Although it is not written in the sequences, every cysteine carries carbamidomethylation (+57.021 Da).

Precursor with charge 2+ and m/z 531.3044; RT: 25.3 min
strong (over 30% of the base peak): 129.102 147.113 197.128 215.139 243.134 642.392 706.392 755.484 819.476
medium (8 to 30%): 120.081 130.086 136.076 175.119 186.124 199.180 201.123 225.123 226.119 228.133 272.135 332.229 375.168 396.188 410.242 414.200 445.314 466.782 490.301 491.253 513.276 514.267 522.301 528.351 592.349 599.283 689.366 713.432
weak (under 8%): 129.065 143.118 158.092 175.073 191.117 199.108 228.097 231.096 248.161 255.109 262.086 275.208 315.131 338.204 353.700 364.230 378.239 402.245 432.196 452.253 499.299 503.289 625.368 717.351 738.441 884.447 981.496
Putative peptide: ELLNM(+15.99)IGKK (confidence 0.99)
Elemental formula: C46H84N12O14S
Theoretical neutral mass: 1060.5951 Da
Mass error: -0.8 ppm
Bonds covered: 8 of 8
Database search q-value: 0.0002
Order taken from the database: none
Assigned peaks: [(147.113, "y1+"), (275.208, "y2+"), (332.229, "y3+"), (445.314, "y4+"), (592.349, "y5+"), (706.392, "y6+"), (353.700, "y6++"), (819.476, "y7+"), (410.242, "y7++"), (466.782, "y8++"), (243.134, "b2+"), (129.102, "y1-H2O+"), (130.086, "y1-NH3+"), (528.351, "y5-CH4SO+"), (642.392, "y6-CH4SO+"), (689.366, "y6-NH3+"), (225.123, "b2-H2O+"), (338.204, "b3-H2O+"), (452.253, "b4-H2O+"), (599.283, "b5-H2O+"), (215.139, "a2+"), (522.301, "precursor-H2O++"), (186.124, "GK internal"), (228.133, "LN internal"), (262.086, "NM(+15.99) internal"), (375.168, "LNM(+15.99) internal")]

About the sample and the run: Enzymatic digestion was performed using trypsin. Recorded with HCD fragmentation (instrument: Orbitrap Exploris 480).